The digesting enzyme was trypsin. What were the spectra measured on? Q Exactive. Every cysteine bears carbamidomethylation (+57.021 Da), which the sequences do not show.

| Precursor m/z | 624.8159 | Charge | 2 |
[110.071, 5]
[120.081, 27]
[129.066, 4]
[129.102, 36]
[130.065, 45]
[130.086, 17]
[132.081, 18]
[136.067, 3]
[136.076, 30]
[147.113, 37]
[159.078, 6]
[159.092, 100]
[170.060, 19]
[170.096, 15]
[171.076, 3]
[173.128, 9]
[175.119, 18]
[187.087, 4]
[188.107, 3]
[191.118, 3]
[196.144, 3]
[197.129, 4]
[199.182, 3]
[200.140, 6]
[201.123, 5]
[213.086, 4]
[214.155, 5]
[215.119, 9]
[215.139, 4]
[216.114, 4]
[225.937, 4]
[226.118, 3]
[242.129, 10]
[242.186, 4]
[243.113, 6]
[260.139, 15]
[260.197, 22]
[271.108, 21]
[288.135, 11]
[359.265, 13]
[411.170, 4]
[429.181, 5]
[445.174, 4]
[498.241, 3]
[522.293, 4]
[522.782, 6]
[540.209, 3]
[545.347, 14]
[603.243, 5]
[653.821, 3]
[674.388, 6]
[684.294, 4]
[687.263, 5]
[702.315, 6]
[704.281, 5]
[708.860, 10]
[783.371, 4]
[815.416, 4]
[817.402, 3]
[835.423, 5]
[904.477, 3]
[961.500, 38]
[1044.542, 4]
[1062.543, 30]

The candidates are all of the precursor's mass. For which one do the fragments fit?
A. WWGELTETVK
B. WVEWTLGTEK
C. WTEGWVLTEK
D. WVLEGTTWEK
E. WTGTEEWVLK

Select E (WTGTEEWVLK). Matched b and y ion counts: 2 for A, 4 for B, 4 for C, 2 for D and 10 for E.

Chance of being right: 0.99
Identified fragments: 129.102 -> y1-H2O, 130.086 -> y1-NH3, 147.113 -> y1, 159.092 -> Imm-W, 242.186 -> y2-H2O, 260.139 -> a2, 260.197 -> y2, 288.135 -> b2, 359.265 -> y3, 445.174 -> internal EEW, 545.347 -> y4, 674.388 -> y5, 704.281 -> b6, 904.477 -> y7, 961.500 -> y8, 1044.542 -> y9-H2O, 1062.543 -> y9